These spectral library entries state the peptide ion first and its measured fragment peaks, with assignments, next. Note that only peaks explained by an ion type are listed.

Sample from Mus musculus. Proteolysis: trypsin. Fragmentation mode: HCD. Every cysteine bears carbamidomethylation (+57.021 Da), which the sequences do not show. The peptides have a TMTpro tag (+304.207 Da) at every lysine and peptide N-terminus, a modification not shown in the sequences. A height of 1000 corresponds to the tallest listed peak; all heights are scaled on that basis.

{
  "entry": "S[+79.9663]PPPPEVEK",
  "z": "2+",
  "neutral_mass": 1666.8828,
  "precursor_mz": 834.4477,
  "peak_mz": [1099.63, 1002.58, 1196.68, 785.46, 501.79, 905.52, 451.32, 598.84, 580.36, 679.43, 305.21, 550.32, 471.29, 195.11, 649.32, 453.27, 552.27, 984.56, 167.12],
  "RelativeIntensity": [1000, 959, 507, 498, 313, 285, 245, 177, 157, 146, 133, 90, 79, 68, 59, 53, 53, 49, 40],
  "assignment": ["y_7", "y_6", "y_8", "prec-H3PO4++", "y_6++", "y_5", "y_1", "y_8++", "y_2", "y_3", "tag ion", "y_7++", "b_2-H3PO4", "int(PP)", "int(PPPEVE)", "y_5++", "int(PPEVE)", "y_6-H2O", "int(PP-CO)"]
}
Match probability: 99%

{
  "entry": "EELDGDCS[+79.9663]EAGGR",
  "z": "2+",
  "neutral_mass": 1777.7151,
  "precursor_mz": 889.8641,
  "peak_mz": [840.87, 718.29, 791.41, 360.20, 963.45, 434.26, 563.30, 175.12, 489.24, 1118.45],
  "RelativeIntensity": [1000, 347, 265, 217, 210, 207, 148, 106, 80, 78],
  "assignment": ["prec-H3PO4++", "y_7-H3PO4", "b_4", "y_4", "b_6", "b_1", "b_2", "y_1", "y_5", "y_11-H3PO4"]
}
Match probability: 99%

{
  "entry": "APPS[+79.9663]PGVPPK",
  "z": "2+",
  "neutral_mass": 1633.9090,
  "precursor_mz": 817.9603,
  "peak_mz": [645.42, 376.25, 451.32, 548.37, 348.26, 639.38, 615.25, 305.21, 581.35, 898.57, 967.59, 362.11, 768.97, 892.52, 473.30, 1161.69, 516.18, 744.49, 793.45, 484.29, 630.34, 627.41],
  "RelativeIntensity": [1000, 444, 323, 186, 131, 118, 116, 112, 98, 91, 88, 87, 70, 64, 58, 42, 41, 36, 34, 31, 30, 26],
  "assignment": ["y_3", "b_1", "y_1", "y_2", "a_1", "b_4-H3PO4", "int(PPS[+79.9663]PGV)", "tag ion", "y_9-H3PO4++", "y_6", "y_7-H3PO4", "int(PPS[+79.9663])", "prec-H3PO4++", "b_7-H3PO4", "b_2", "y_9-H3PO4", "int(PPS[+79.9663]PG)", "y_4", "b_6-H3PO4", "y_7-H3PO4++", "y_9++", "y_3-H2O"]
}
Match probability: 99%

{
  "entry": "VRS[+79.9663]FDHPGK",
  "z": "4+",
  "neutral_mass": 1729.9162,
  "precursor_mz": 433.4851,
  "peak_mz": [508.34, 446.25, 303.20, 110.07, 451.32, 305.21, 495.24, 605.39, 514.78, 315.21, 404.28, 280.70, 388.74, 364.19, 376.29, 155.08, 891.50],
  "RelativeIntensity": [1000, 455, 263, 259, 189, 159, 158, 126, 112, 110, 83, 81, 55, 34, 33, 29, 26],
  "assignment": ["y_2", "b_5-H3PO4++", "y_3++", "imm H", "y_1", "tag ion", "b_5++", "y_3", "b_6-H3PO4++", "b_3-H3PO4++", "b_1", "b_2++", "b_4-H3PO4++", "b_3++", "a_1", "int(PG)", "b_5-H3PO4"]
}
Match probability: 99%

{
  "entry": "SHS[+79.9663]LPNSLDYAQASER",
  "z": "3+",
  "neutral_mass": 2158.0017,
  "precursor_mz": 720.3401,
  "peak_mz": [299.67, 711.41, 939.41, 598.33, 824.39, 356.21, 1351.63, 661.32, 1140.53, 212.10, 1139.53, 1254.58, 1350.62, 175.12, 392.25, 348.65, 1052.50, 590.29, 281.12, 462.23, 299.13, 1253.57, 529.30, 461.76, 265.16, 619.83, 619.33, 527.24, 391.19, 501.31, 505.77, 505.27, 271.14, 1334.60, 1333.61, 1236.55, 184.11, 110.07, 136.08, 573.26, 676.32, 922.39, 304.16, 305.21, 675.82, 511.29],
  "RelativeIntensity": [1000, 797, 765, 740, 709, 583, 401, 379, 332, 289, 267, 253, 245, 240, 240, 225, 224, 217, 207, 201, 201, 191, 188, 185, 175, 171, 126, 121, 116, 88, 85, 78, 77, 75, 74, 71, 67, 66, 64, 59, 54, 52, 50, 47, 42, 42],
  "assignment": ["b_3-H3PO4++", "b_4-H3PO4", "y_8", "b_3-H3PO4", "y_7", "b_4-H3PO4++", "y_12 iso1", "y_6", "y_10 iso1", "int(PN)", "y_10", "y_11 iso1", "y_12", "y_1", "b_1", "b_3++", "y_9", "y_5", "int(PNS-H2O)", "y_4", "int(PNS)", "y_11", "b_2", "b_6-H3PO4++", "b_2++", "b_9-H3PO4++ iso1", "b_9-H3PO4++", "int(PNSLD)", "y_3", "a_2", "b_7-H3PO4++ iso1", "b_7-H3PO4++", "int(AQA)", "y_12-NH3 iso1", "y_12-NH3", "y_11-NH3", "int(PN-CO)", "imm H", "imm Y", "y_5-NH3", "y_12++ iso1", "y_8-NH3", "y_2", "tag ion", "y_12++", "b_2-H2O"]
}
Match probability: 99%